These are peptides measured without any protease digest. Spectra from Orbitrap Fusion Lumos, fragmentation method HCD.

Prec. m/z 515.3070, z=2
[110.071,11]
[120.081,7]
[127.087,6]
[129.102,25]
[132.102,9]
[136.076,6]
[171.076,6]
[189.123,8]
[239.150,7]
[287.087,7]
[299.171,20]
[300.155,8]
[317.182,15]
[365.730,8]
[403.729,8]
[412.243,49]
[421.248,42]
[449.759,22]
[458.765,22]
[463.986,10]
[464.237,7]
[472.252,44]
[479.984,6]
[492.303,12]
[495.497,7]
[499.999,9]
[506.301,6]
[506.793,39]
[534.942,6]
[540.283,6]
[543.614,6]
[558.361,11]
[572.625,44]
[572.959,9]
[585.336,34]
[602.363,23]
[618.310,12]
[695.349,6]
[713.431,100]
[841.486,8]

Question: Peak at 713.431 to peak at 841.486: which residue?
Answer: Between the peaks lies a gap of 128.055, matching glutamine (Q), for which the residue mass is 128.059.

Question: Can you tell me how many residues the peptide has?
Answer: It contains 9 residues.

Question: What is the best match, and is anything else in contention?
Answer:
#1 VRTDLKQGL (confidence 0.99)

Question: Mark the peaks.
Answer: 132.102 -> y1, 189.123 -> y2, 317.182 -> y3, 558.361 -> y5, 472.252 -> b4, 585.336 -> b5, 713.431 -> b6, 841.486 -> b7, 421.248 -> b7^2, 449.759 -> b8^2, 299.171 -> y3-H2O, 300.155 -> y3-NH3, 239.150 -> b2-NH3, 412.243 -> b7-H2O^2, 506.301 -> parent-H2O^2, 506.793 -> parent-NH3^2

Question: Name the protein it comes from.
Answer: Caprin-1 (CAPRIN1, Q14444), residues 164 to 172.

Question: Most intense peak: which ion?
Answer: The peak at m/z 713.431 is assigned to b6, which represents the first 6 residues (VRTDLK), charge 1+.

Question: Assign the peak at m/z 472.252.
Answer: Ion b4 is the peak at m/z 472.252: the first 4 residues (VRTD), charge 1+.